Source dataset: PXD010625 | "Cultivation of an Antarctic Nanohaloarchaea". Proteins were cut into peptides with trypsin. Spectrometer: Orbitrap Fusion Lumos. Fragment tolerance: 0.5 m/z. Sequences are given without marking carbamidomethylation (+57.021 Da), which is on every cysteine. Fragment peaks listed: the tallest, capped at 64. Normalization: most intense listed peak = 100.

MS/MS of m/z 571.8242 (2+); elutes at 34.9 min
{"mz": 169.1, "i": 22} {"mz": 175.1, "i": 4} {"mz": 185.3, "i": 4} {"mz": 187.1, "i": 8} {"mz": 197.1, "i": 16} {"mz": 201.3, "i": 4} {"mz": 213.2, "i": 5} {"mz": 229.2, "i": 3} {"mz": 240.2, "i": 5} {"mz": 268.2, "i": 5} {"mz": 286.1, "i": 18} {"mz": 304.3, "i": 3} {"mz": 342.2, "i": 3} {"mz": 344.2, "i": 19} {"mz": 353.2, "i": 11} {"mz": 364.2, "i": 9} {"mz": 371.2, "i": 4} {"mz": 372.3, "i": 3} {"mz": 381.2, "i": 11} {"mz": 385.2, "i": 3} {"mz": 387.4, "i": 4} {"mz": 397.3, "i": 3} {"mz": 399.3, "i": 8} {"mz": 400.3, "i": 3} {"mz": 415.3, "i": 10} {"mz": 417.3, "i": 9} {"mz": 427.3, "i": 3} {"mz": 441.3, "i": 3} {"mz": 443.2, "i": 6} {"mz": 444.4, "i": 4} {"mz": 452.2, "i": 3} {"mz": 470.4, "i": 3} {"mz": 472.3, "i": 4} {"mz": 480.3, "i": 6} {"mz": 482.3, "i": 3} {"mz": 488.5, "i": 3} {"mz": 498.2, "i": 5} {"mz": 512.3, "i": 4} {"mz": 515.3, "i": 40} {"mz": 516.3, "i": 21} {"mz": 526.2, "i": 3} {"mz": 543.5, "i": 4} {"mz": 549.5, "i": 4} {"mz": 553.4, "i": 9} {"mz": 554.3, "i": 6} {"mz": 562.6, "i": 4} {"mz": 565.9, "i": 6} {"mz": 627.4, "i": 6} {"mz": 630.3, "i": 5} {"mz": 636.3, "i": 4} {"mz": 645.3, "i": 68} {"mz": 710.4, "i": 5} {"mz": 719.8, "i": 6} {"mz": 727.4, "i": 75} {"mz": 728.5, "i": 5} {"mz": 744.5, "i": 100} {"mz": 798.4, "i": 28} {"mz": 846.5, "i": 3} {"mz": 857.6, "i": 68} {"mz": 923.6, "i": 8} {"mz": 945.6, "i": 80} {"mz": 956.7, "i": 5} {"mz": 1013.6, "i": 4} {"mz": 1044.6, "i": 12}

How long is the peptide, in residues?
The peptide is 10 residues long.

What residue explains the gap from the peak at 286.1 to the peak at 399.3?
The gap comes to 113.2. The residue that fits is leucine or isoleucine (L/I), residue mass 113.1.

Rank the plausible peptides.
EGVIVEVLER
Probability correct: 99%

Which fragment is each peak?
b2-18 at 169.1; y1 at 175.1; b2 at 187.1; b3-18 at 268.2; b3 at 286.1; y2 at 304.3; a4 at 371.2; b4-18 at 381.2; b4 at 399.3; y3 at 417.3; b5-18 at 480.3; y4 at 516.3; y5 at 645.3; y6 at 744.5; y7 at 857.6; y8 at 956.7; y9 at 1013.6